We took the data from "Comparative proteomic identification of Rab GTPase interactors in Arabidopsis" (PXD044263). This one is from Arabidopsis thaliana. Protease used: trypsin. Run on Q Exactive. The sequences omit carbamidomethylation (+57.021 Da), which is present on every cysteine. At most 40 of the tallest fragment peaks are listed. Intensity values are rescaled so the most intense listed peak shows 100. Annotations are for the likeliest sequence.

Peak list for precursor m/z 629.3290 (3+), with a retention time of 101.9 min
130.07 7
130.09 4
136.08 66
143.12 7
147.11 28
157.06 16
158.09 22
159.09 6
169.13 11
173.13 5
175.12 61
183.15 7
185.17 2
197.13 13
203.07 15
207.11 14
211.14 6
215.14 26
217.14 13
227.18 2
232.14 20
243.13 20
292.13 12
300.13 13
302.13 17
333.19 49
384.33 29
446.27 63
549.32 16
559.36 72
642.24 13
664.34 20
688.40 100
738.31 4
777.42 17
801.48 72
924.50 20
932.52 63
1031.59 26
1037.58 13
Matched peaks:
mz,ion
688.40,y6
801.48,y7
559.36,y5
136.08,imm. Y
446.27,y4
932.52,y8
175.12,y1
333.19,y3
1031.59,y9
215.14,internal LT
158.09,y1-NH3
243.13,internal LE
232.14,y2
302.13,b3
203.07,b2
197.13,internal LT-H2O
292.13,internal SFG
738.31,b7-H2O
227.18,internal LL
Top candidate: SDVYSFGVVMLELLTGR, confident
Mods: none | Precursor mass error: -0.2 ppm | Cleavages seen: 11 of 16 | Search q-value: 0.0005 | Measured neutral mass: 1884.965 Da | Order not shown by the fragments: S1-D2, Y4-V8